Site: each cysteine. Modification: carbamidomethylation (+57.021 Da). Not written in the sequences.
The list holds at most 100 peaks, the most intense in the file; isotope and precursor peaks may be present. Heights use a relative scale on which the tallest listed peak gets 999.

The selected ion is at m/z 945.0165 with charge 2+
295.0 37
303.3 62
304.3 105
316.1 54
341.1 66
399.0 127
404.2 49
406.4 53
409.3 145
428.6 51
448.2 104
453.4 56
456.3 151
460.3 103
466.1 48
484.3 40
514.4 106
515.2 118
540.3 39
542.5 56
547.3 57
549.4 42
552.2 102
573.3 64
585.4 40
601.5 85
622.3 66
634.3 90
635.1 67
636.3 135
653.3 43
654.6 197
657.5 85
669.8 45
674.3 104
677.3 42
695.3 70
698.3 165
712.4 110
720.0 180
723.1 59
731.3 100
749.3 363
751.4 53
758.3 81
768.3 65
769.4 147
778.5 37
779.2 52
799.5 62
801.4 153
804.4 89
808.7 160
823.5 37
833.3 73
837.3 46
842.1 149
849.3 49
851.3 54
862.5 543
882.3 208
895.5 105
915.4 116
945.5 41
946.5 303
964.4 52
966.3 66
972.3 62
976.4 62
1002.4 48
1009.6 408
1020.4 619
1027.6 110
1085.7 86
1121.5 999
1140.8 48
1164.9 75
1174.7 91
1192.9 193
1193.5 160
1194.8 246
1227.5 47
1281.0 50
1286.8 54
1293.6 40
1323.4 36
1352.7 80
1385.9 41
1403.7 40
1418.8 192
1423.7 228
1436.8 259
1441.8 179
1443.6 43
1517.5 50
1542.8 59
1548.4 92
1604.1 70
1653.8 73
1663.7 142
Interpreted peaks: [(448.2, "y_4"), (547.3, "y_5 +V"), (634.3, "y_6 +S"), (749.3, "y_7 +D"), (862.5, "y_8 +L"), (1020.4, "y_10 +SA"), (1121.5, "y_11 +T"), (1436.8, "y_14 +DEA"), (453.4, "b_4"), (768.3, "b_7 +DEA"), (1027.6, "b_10 +TSA"), (1140.8, "b_11 +L"), (1441.8, "b_14 +DSV"), (1542.8, "b_15 +T"), (915.4, "y_9-H2O"), (1002.4, "y_10-H2O"), (1174.7, "y_12-H2O"), (1009.6, "b_10-H2O"), (1423.7, "b_14-H2O"), (1653.8, "b_16-H2O"), (540.3, "a_5")]
Rank 1: LLLLDEATSALDSVTEAK
Confidence: confident
Modifications: none; Formula: C82H141N19O31; Error: +7.6 ppm; Bonds covered: 9 of 17; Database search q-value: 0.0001; Observed mass: 1888.018 Da; Order not shown by the fragments: D5-A7, S9-A10, E16-K18

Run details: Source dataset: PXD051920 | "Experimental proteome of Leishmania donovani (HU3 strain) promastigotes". Organism of origin: Leishmania donovani. Recorded for this sample: strain: HU3; material: promastigote cells; time: mid-logarithmic growth phase; medium: RPMI with 10% fetal bovine serum and hemin. Proteins were proteolysed with trypsin. Recorded on LTQ Orbitrap Velos. Low-resolution MS/MS; allow 0.5 m/z on fragment masses.